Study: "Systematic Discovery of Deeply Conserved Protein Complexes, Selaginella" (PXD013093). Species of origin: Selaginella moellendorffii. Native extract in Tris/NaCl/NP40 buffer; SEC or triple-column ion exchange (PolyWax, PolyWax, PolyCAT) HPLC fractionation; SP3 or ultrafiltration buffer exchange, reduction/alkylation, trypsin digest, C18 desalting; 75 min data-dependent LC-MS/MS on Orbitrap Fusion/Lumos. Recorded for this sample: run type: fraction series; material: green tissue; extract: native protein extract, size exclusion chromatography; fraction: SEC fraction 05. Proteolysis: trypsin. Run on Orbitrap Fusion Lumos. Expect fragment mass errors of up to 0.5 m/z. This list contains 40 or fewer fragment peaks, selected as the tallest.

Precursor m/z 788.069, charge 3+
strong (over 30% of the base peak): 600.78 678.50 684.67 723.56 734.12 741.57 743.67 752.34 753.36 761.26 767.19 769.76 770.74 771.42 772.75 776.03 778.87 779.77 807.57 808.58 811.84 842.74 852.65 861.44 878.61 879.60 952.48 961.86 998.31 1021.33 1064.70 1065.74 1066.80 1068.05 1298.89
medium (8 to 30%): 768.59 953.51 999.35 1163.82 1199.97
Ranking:
1. AGITVAEVTGSNVVSVAEDQLM(ox)R | highly likely, 90%
Formula: C98H168N28O37S
Matched intensity: 40%
Bond coverage: 8 of 22
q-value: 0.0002
Ion assignments:
600.78: b13 2+
678.50: y5
741.57: b8
761.26: y14 2+
778.87: b17 2+
807.57: y6
808.58: y6 isotope
811.84: y15 2+
878.61: y7
879.60: y7 isotope
1021.33: b21 2+
1064.70: y9
1163.82: y10
1199.97: b13
1298.89: b14